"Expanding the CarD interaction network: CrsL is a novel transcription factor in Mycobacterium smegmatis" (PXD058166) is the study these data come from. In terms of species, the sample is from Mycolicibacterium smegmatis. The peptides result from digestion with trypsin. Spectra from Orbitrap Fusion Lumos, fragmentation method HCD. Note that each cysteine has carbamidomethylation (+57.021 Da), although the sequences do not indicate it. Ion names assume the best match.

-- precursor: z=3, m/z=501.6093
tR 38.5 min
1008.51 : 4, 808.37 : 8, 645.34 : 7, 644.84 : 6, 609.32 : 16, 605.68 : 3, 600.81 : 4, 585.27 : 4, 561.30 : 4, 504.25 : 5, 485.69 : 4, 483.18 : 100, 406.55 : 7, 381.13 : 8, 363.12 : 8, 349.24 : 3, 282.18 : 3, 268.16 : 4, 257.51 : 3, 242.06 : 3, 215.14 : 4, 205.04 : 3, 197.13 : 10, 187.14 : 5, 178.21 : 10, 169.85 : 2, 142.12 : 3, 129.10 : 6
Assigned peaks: 808.37 = y6; 504.25 = y8(2+) +AK; 609.32 = y10(2+) +PL; 406.55 = y10(3+); 644.84 = y11(2+) +A; 215.14 = b2 +LT; 600.81 = y10-NH3(2+); 197.13 = b2-H2O; 268.16 = b3-H2O; 187.14 = a2; 282.18 = internal-APL; 645.34 = y11(2+) iso1
Proposed peptide: LTAPLAKNEWFGR
ID confidence: probable, 90%
Alternative assignments: none
Mods: none; Molecular formula: C70H107N19O18; Calculated mass: 1501.8041 Da; Precursor mass error: +1.3 ppm; Measured neutral mass: 1501.806 Da